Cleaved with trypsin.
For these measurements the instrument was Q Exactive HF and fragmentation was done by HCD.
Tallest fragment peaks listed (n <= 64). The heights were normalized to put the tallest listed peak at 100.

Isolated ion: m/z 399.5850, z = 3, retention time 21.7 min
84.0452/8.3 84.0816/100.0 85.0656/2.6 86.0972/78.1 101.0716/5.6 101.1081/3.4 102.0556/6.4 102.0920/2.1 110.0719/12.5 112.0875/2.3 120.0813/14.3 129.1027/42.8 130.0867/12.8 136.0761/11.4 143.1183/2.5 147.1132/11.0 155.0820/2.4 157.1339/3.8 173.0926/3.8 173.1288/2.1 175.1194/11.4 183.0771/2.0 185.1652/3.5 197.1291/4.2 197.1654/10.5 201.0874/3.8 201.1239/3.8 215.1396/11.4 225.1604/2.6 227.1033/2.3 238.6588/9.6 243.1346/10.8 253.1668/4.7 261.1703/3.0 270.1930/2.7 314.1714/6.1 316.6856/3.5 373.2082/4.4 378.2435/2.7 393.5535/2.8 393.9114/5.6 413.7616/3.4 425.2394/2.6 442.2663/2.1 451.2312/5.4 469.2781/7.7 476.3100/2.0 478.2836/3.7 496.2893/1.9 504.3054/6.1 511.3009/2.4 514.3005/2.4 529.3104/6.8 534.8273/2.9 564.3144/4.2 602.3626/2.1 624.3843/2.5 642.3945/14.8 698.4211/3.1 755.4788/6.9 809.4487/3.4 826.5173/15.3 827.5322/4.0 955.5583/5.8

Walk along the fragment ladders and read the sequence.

The neutral mass is 1195.733 Da for the 3+ precursor at m/z 399.5850.

The y ions, taken from the C-terminus, build up from water plus a proton (19.018):
y1 147.1132: +128.0954 = K
y3 373.2082: +226.0950 = a gap, perhaps E + P
y4 529.3104: +156.1022 = R
y5 642.3945: +113.0841 = L/I
y6 755.4788: +113.0843 = L/I
y7 826.5173: +71.0385 = A
y8 955.5583: +129.0410 = E
End of the y ladder to MH+: 241.18 = a gap, perhaps K + L/I

The steps fix (241.18 Da)EALLR(226.0950 Da)K, where a mass stands for residues that they leave open. L stands for leucine or isoleucine, which have the same mass.

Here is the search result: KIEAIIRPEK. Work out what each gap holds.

241.18: KI, 241.179 by calculation
226.0950: PE, 226.095 by calculation
Whole peptide: calculated 1195.729 Da, measured 1195.733.

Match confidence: 0.99
Identified fragments:
- imm. E-H2O, 84.0452
- imm. K-NH3, 84.0816
- imm. L/I, 86.0972
- a1, 101.1081
- imm. E, 102.0556
- imm. R-NH3, 112.0875
- y1-H2O, 129.1027
- y1-NH3, 130.0867
- y1, 147.1132
- b2-NH3, 225.1604
- internal-IEA, 314.1714
- y3, 373.2082
- y6^2, 378.2435
- precursor-NH3^3, 393.9114
- y7^2, 413.7616
- b4-NH3, 425.2394
- b4, 442.2663
- y8-H2O^2, 469.2781
- y8^2, 478.2836
- internal-IRPE, 496.2893
- y4-H2O, 511.3009
- y4, 529.3104
- y9^2, 534.8273
- y5-H2O, 624.3843
- y5, 642.3945
- y6, 755.4788
- y7, 826.5173
- y8, 955.5583